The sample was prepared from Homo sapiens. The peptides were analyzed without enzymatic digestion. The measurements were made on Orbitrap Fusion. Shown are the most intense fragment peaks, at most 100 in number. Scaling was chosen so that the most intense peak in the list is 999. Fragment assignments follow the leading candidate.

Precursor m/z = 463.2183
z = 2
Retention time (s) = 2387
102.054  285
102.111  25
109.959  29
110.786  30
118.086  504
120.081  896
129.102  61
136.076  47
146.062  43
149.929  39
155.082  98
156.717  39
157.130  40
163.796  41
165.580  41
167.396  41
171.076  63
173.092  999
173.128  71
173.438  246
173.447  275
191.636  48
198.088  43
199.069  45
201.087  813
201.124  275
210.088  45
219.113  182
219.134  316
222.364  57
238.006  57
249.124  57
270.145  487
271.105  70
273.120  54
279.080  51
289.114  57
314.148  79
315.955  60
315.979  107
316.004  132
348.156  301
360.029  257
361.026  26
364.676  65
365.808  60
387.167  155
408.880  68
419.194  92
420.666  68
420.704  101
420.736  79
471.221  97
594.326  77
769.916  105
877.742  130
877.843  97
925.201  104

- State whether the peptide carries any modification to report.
  No modifications to list.

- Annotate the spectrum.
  [(118.086, "y1 +V"), (219.134, "y2 +T"), (201.087, "b2 +AE"), (348.156, "b3 +F"), (419.194, "b4 +A"), (201.124, "y2-H2O"), (173.092, "a2"), (219.113, "int(FA)"), (273.120, "int(AGSG)"), (289.114, "int(GSGS)"), (102.054, "Imm-E"), (120.081, "Imm-F")]

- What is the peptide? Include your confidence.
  {"AEFAGSGSTV": "secure, 98%"}

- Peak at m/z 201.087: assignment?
  The ion observed at m/z 201.087 is b2. It represents the first 2 residues (AE), charge 1+.

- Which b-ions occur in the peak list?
  b2, b3 and b4.